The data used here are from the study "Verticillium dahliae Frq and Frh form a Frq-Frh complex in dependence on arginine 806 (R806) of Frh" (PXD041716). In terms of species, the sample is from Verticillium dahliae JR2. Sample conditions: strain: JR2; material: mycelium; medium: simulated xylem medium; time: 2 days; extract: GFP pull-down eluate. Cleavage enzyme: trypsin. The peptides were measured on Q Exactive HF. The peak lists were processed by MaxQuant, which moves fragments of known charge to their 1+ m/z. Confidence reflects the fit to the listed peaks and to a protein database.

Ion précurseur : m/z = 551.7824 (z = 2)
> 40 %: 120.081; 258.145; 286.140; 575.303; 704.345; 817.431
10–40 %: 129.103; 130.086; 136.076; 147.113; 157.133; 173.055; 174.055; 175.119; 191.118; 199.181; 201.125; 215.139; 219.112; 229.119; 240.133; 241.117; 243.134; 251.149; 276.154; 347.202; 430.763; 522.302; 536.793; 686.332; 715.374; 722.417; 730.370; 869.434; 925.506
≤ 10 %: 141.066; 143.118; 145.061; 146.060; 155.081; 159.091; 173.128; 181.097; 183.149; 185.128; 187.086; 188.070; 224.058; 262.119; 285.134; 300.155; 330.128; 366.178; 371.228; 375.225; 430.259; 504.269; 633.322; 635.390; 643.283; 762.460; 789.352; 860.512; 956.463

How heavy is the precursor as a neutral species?
By the relation M = (m/z − 1.00728) × 2, M is 1101.550 Da.

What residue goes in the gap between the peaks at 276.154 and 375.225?
Delta = 99.071; match: valine (V) (residue mass 99.068).

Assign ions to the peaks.
y1-H2O (129.103); y1-NH3 (130.086); a2 (145.061); y1 (147.113); b2 (173.055); internal EV-CO (201.125); internal LE-CO (215.139); internal EV (229.119); internal LE (243.134); a3 (258.145); y2 (276.154); b3 (286.140); internal AEV (300.155); internal EAE (330.128); y3 (375.225); y4 (504.269); y5 (575.303); y6-H2O (686.332); y6 (704.345); y7 (817.431); b9 (956.463)

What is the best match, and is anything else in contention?
* N[Deamidated]GLLEAEVEK (98%)